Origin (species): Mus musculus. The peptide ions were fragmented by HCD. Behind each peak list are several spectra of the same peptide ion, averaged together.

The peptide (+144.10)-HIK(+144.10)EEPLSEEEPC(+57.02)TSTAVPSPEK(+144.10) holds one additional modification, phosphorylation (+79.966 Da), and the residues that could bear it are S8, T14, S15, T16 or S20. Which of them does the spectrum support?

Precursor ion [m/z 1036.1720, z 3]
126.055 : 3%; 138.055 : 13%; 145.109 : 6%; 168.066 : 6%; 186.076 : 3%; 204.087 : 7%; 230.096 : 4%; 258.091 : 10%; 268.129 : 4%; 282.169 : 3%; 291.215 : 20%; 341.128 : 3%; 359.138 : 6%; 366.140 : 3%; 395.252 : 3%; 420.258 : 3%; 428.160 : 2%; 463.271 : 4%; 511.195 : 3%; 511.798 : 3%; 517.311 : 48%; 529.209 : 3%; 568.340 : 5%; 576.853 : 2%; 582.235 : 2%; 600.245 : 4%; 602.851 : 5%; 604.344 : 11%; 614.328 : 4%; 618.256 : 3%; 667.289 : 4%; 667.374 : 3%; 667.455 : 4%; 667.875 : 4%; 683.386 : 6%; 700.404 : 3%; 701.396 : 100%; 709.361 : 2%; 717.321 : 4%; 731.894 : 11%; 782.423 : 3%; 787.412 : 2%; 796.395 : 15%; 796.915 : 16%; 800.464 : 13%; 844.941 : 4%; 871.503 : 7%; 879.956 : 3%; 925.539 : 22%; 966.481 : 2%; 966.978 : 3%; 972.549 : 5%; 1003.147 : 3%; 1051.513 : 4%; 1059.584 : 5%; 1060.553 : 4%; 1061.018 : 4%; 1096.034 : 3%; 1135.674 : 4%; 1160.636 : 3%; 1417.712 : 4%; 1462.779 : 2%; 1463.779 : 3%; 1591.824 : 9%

S8 fits y12++ at 709.361, y10 at 1160.636 and y12 at 1417.712; the alternative, T14, fails to. y9 at 1059.584, y10 at 1160.636 and y12 at 1417.712 will fit S8 but will not fit S15. The signal assigned to y8 at 972.549, y9 at 1059.584 and y12 at 1417.712 is compatible with S8 and not with T16. The site is S8, that is, (+144.10)-HIK(+144.10)EEPLS(+79.97)EEEPC(+57.02)TSTAVPSPEK(+144.10).

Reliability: almost certain
Peak labels:
mz,ion
291.215,y1
420.258,y2
517.311,y3
604.344,y4
701.396,y5
800.464,y6
871.503,y7
972.549,y8
1059.584,y9
1160.636,y10
1417.712,y12
709.361,y12++
282.169,b1
395.252,b2
667.455,b3
925.539,b5
463.271,b5++
511.798,b6++
1135.674,b7
568.340,b7++
683.386,y5-H2O
602.851,b8-H3PO4++
667.374,b9-H3PO4++
1462.779,b10-H3PO4
731.894,b10-H3PO4++
1591.824,b11-H3PO4
844.941,b12-H3PO4++
230.096,int PC(+57.02)-CO
258.091,int PC(+57.02)
341.128,int PC(+57.02)T-H2O
359.138,int PC(+57.02)T
618.256,int PC(+57.02)TSTA
145.109,tag ion
667.875,b9-H3PO4++ isotope
1463.779,b10-H3PO4 isotope